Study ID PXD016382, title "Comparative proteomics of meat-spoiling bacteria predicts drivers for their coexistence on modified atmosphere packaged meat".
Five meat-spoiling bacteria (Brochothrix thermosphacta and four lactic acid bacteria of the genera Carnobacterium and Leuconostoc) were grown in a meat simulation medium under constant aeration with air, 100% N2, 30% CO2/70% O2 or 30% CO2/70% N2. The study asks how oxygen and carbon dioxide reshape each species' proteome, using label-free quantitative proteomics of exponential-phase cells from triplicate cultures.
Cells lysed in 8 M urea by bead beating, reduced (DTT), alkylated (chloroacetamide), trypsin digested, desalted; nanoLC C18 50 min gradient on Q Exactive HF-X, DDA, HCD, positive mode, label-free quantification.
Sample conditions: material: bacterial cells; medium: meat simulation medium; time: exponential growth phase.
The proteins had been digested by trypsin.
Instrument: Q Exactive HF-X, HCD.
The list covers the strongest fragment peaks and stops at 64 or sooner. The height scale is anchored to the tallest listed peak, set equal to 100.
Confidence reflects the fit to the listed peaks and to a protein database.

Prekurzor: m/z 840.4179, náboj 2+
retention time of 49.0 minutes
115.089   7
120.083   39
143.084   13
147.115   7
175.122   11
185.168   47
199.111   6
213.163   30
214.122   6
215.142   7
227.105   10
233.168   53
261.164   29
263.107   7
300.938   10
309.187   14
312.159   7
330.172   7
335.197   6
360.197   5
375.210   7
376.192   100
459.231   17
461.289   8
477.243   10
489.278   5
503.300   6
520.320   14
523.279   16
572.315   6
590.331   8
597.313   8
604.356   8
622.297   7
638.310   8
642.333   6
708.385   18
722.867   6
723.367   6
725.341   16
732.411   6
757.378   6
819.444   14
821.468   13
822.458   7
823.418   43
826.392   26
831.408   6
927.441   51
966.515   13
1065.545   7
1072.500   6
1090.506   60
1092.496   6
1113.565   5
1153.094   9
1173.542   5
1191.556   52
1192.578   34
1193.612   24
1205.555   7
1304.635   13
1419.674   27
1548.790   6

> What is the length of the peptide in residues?
Peptide length = 15 residues.

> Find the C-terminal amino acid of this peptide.
That is lysine (K).

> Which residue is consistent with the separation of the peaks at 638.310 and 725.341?
A residue mass of 87.032, that of serine (S), matches the observed gap of 87.031.

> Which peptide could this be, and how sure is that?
{"IFDLTYTTSDSTTSK": 0.99}

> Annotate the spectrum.
147.115 y1, 335.197 y3, 523.279 y5, 638.310 y6, 725.341 y7, 826.392 y8, 927.441 y9, 1090.506 y10, 1191.556 y11, 1304.635 y12, 1419.674 y13, 261.164 b2, 376.192 b3, 489.278 b4, 590.331 b5, 1072.500 y10-H2O, 1173.542 y11-H2O, 572.315 b5-H2O, 233.168 a2, 831.408 precursor-H2O++, 215.142 internal LT, 263.107 internal FD, 312.159 internal DLT-H2O, 330.172 internal DLT, 477.243 internal FDLT, 120.083 Imm-F

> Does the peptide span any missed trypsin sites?
No missed sites.

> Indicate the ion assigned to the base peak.
The ion b3 gives the peak at m/z 376.192; it corresponds to the first 3 residues (IFD), charge 1+.